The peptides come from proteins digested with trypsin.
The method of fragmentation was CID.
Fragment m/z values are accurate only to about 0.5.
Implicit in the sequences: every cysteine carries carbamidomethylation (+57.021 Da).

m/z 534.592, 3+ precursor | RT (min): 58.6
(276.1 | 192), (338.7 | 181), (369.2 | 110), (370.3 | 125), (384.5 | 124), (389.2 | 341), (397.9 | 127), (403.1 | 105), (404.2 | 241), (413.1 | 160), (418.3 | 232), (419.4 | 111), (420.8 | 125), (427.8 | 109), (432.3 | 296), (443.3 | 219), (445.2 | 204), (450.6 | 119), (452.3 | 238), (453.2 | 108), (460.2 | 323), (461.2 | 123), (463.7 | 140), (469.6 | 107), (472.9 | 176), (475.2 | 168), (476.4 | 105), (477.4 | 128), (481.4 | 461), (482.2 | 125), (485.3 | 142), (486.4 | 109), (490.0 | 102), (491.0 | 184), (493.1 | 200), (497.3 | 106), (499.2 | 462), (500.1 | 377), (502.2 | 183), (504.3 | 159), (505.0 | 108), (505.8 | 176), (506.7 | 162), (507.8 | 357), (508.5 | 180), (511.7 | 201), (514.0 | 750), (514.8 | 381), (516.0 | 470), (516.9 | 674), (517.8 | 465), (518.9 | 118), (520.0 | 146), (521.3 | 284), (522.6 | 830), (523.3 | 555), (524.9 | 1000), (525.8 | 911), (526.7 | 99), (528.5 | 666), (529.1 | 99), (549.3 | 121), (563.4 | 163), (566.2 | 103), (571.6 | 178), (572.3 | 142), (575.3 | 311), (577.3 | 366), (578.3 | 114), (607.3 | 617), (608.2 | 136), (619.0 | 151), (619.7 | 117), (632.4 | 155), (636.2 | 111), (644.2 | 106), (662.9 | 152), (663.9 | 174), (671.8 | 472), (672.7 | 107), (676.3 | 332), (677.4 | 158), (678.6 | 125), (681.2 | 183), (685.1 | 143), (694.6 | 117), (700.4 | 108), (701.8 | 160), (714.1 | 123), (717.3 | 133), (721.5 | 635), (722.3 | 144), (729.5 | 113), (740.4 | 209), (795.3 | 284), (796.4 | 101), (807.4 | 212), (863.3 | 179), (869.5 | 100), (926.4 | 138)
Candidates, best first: {"AAVENFYMTDAITR": "confident"}
Mods: none
Elemental formula: C70H108N18O23S
Share of listed intensity explained: 16%
Neutral mass: 1600.754 Da
Annotated peaks:
| m/z | ion |
|---|---|
| 607.3 | b11 2+ |
| 389.2 | y3 |
| 676.3 | y6 |
| 460.2 | y4 |
| 575.3 | y5 |
| 795.3 | b7 |
| 404.2 | y7 2+ |
| 807.4 | y7 |
| 276.1 | y2 |
| 663.9 | b12 2+ |
| 677.4 | y6 M+1 |
| 632.4 | b6 |
| 463.7 | b8 2+ |
| 926.4 | b8 |
| 461.2 | y4 M+1 |
| 796.4 | b7 M+1 |